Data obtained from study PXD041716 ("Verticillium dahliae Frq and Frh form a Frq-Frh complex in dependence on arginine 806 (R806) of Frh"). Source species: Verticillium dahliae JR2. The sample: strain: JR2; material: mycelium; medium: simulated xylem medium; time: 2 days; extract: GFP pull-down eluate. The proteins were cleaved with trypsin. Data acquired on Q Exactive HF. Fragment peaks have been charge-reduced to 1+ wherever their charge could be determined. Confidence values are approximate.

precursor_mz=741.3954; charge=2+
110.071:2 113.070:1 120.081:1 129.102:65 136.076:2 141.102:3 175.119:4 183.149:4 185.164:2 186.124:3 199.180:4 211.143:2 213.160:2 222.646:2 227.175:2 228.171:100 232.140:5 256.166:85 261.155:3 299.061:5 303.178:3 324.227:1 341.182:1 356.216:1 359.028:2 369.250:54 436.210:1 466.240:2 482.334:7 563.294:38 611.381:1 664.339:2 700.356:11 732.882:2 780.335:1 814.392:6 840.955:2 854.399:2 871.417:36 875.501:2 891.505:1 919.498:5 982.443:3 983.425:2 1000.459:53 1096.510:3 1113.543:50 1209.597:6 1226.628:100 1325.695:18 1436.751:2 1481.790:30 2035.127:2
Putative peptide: [Carbamidomethyl]-VVLIEGNHPYAGR (confidence 85%); another sequence or form (confidence 15%)
Molecular formula: C66H104N20O19
Calculated mass: 1480.7787 Da
Taxon: Verticillium dahliae
Annotation:
* 228.171 = a2
* 1226.628 = y11
* 256.166 = b2
* 129.102 = a1
* 369.250 = b3
* 1000.459 = y9
* 1113.543 = y10
* 563.294 = y5
* 871.417 = y8
* 1481.790 = precursor
* 1325.695 = y12
* 700.356 = y6
* 482.334 = b4
* 814.392 = y7
* 1209.597 = y11-NH3
* 232.140 = y2
* 919.498 = b8
* 175.119 = y1
* 199.180 = internal-LI-CO
* 303.178 = y3
* 1096.510 = y10-NH3
* 982.443 = y9-H2O
* 185.164 = internal-VL-CO
* 732.882 = precursor-NH3++
* 983.425 = y9-NH3
* 466.240 = y4
* 110.071 = imm. H
* 227.175 = internal-LI
* 136.076 = imm. Y
* 213.160 = internal-VL
* 436.210 = y8++
* 891.505 = a8
* 611.381 = b5
* 356.216 = internal-LIE